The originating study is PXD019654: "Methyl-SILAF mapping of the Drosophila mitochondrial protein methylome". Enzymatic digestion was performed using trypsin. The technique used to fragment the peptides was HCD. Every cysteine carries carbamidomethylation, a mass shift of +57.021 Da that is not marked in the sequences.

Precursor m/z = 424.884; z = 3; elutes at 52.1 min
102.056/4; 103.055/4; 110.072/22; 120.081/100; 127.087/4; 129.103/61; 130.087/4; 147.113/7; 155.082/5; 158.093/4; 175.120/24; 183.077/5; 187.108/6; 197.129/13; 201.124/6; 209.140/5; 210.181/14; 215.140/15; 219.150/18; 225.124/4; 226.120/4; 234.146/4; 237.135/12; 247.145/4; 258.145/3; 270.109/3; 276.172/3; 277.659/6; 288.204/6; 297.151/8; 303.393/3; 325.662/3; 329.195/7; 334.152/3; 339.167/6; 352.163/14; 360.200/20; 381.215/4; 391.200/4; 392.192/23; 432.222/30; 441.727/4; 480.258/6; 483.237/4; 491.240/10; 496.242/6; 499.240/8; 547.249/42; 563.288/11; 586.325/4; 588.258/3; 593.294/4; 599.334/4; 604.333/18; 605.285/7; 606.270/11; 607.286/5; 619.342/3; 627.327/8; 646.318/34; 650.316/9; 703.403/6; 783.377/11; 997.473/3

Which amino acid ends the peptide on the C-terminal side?
Arginine, i.e. R.

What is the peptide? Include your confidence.
FKDVHVN(+0.98)GAER (prob. 99%)

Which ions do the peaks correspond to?
y1 (175.12), y4 (432.22), y5 (547.25), y6 (646.32), y7 (783.38), y7 2+ (392.19), y8 2+ (441.73), y9 (997.47), y9 2+ (499.24), y10 2+ (563.29), b2 (276.17), b3 (391.20), b5 (627.33), y1-NH3 (158.09), a5 (599.33), internal VH-CO (209.14), internal VH (237.14), internal DVH (352.16), internal KDVH (480.26), imm(E) (102.06), imm(H) (110.07), imm(F) (120.08)

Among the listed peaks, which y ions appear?
y1, y4, y5, y6, y7, y8, y9 and y10.